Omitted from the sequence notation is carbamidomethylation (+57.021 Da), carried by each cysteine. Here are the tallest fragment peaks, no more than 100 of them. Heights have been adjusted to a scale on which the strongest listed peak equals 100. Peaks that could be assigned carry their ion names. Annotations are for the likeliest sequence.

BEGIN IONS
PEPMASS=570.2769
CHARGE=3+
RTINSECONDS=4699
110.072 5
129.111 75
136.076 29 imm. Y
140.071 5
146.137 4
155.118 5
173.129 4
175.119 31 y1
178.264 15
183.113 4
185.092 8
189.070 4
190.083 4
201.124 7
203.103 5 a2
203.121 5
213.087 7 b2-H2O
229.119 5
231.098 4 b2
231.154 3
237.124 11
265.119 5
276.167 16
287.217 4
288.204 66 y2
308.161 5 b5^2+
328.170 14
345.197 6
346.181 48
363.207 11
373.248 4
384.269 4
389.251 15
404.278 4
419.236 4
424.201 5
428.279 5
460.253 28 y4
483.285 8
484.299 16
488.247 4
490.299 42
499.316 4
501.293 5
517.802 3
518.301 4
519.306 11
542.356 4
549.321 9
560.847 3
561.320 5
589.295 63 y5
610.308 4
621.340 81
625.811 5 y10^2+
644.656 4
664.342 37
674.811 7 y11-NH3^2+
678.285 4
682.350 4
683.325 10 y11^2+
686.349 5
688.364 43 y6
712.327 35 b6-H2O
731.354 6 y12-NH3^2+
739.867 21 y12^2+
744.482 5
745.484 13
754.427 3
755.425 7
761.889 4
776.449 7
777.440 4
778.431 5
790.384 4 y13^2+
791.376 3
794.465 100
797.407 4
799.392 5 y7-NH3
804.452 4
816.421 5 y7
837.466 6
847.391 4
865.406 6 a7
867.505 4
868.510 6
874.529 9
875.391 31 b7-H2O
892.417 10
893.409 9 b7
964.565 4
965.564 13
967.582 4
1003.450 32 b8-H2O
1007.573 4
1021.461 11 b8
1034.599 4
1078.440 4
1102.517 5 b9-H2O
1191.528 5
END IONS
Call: ETIDRDYQVEGDLR
How sure: 99%
Alternative assignments: none close
Molecular formula: C71H113N21O28
Calculated mass: 1707.8064 Da
Precursor mass error: +1.4 ppm
Share of listed intensity explained: 37%
Backbone bonds with an ion: 11 of 13
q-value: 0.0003
Protein match: Small ribosomal subunit protein uS13 (rpsM, Q2K9J4)
Residues: 58-71
Species: Rhizobium etli
Stretches of unproven order: D6-Y7, G11-D12

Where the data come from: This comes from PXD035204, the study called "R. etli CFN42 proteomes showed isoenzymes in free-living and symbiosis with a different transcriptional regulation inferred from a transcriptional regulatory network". The analysed material came from Rhizobium etli CFN 42. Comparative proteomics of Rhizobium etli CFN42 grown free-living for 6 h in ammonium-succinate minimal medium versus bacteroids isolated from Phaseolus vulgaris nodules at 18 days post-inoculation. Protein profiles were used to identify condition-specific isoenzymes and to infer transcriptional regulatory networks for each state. Conditions of this sample: strain: CFN42; material: free-living cells; setting: free-living culture; time: 6 h growth; medium: minimal medium with ammonium chloride and succinate. Digestion: trypsin. Measured on LTQ (HCD).